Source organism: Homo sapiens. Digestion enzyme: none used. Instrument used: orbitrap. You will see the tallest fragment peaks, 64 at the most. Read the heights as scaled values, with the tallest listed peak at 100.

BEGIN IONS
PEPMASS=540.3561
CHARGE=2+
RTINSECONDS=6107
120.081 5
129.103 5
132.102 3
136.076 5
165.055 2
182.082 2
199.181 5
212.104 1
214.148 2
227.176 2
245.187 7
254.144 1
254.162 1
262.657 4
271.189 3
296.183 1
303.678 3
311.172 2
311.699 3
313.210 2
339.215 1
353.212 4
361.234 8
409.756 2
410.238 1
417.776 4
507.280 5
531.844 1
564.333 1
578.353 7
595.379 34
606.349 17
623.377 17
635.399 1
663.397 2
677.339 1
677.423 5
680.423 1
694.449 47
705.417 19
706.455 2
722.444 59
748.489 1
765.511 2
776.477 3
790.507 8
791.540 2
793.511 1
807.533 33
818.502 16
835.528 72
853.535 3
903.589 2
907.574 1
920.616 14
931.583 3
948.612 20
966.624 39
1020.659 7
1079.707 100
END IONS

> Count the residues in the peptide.
A total of 9 residues.

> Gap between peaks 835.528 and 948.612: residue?
The observed gap, 113.084, agrees with the residue mass of leucine or isoleucine (L/I), 113.084.

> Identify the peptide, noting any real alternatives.
RRPNVVLLL, very strong, 99%

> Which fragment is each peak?
132.102 y1, 245.187 y2, 313.210 b2, 262.657 b4^2, 623.377 b5, 722.444 b6, 835.528 b7, 948.612 b8, 227.176 y2-18, 296.183 b2-17, 507.280 b4-17, 254.144 b4-17^2, 606.349 b5-17, 303.678 b5-17^2, 705.417 b6-17, 353.212 b6-17^2, 818.502 b7-17, 409.756 b7-17^2, 931.583 b8-17, 595.379 a5, 694.449 a6, 807.533 a7, 920.616 a8, 531.844 parent-17^2, 1079.707 parent, 212.104 PN internal, 254.162 RP internal, 311.172 PNV internal, 410.238 PNVV internal

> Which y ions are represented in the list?
y1 and y2.

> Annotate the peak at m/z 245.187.
You are looking at y2 at m/z 245.187, which corresponds to the last 2 residues (LL), charge 1+.

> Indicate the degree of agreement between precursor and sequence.
m/z calculated: 540.3560. Resulting error: +0.1 ppm.